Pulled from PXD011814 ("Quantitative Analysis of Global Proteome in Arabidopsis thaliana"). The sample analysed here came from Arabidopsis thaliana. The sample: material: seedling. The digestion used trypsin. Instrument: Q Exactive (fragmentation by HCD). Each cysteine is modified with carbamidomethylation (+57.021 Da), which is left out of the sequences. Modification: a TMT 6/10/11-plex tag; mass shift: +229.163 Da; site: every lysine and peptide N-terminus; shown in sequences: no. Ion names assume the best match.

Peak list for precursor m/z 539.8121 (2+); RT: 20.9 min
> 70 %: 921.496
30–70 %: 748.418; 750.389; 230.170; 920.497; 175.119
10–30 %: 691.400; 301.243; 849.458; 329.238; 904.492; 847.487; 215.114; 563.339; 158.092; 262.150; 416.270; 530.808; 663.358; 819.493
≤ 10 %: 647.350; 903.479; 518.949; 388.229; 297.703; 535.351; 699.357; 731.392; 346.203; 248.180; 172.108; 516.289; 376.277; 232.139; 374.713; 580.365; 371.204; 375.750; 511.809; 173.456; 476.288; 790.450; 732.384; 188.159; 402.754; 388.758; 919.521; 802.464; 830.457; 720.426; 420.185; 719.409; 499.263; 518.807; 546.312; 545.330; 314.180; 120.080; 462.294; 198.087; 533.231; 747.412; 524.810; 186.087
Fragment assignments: {"120.080": "imm(F)", "158.092": "y1-17", "175.119": "y1", "186.087": "int(QG)", "215.114": "y2-17", "230.170": "cleaved tag", "232.139": "y2", "301.243": "a1", "314.180": "y3-17", "329.238": "b1", "371.204": "y4-17", "388.229": "y4", "416.270": "b2", "420.185": "int(SFQG)", "499.263": "y5-17", "516.289": "y5", "530.808": "precursor-18^2+", "545.330": "b3-18", "563.339": "b3", "663.358": "y6", "691.400": "b4", "720.426": "a5", "731.392": "b5-17", "732.384": "y7-18", "748.418": "b5", "750.389": "y7", "819.493": "a6", "830.457": "b6-17", "847.487": "b6"}
Possible identities:
#1 VSFQGVGR [0.99]
Modified residues: only the fixed ones | Calculated mass: 1077.6134 Da | Share of listed intensity explained: 56% | Bond coverage: 7 of 7 | Precursor neutral mass: 1077.610 Da | Order not shown by the fragments: none